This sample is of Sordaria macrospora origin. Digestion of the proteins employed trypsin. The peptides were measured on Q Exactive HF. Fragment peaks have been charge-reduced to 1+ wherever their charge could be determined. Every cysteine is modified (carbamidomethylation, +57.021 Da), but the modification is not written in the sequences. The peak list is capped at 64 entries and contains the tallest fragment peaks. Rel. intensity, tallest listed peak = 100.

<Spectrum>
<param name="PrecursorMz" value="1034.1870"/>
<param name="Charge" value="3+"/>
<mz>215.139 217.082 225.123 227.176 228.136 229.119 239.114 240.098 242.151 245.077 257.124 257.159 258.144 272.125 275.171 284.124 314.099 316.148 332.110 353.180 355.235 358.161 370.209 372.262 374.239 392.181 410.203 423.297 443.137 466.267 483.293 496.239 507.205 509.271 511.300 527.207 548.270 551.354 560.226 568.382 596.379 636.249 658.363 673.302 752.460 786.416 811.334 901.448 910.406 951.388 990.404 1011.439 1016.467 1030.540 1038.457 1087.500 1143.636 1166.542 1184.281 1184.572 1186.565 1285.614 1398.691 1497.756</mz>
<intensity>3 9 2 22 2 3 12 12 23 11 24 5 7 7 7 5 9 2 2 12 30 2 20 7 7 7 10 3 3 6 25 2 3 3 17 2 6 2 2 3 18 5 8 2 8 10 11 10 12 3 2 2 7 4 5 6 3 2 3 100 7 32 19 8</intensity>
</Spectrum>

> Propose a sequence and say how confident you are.
ILQQLGVDYIDESEVLTPADDQFHVQK
Estimated confidence: very high
Other possibilities: none

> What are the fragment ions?
275.171 is y2+, 374.239 is y3+, 511.300 is y4+, 658.363 is y5+, 786.416 is y6+, 901.448 is y7+, 1016.467 is y8+, 1087.500 is y9+, 1184.572 is y10+, 1285.614 is y11+, 1398.691 is y12+, 1497.756 is y13+, 227.176 is b2+, 355.235 is b3+, 483.293 is b4+, 596.379 is b5+, 752.460 is b7+, 1030.540 is b9+, 1143.636 is b10+, 257.159 is y2-H2O+, 258.144 is y2-NH3+, 1166.542 is y10-H2O+, 466.267 is b4-NH3+, 568.382 is a5+, 215.139 is internal-LT, 217.082 is internal-ES, 229.119 is internal-ID, 242.151 is internal-LQ, 245.077 is internal-DE, 257.124 is internal-QQ, 272.125 is internal-GVD, 284.124 is internal-PAD, 314.099 is internal-DES-H2O, 316.148 is internal-SEV, 332.110 is internal-DES, 358.161 is internal-IDE, 370.209 is internal-LQQ, 392.181 is internal-DYI, 507.205 is internal-DYID, 527.207 is internal-PADDQ

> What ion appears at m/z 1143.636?
The signal at m/z 1143.636 is annotated b10+: the first 10 residues (ILQQLGVDYI), charge 1+.

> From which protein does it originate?
pyridoxal 5'-phosphate synthase (glutamine hydrolyzing) (SMACR_04671, A0A8S8ZUG5), residues 95 to 121.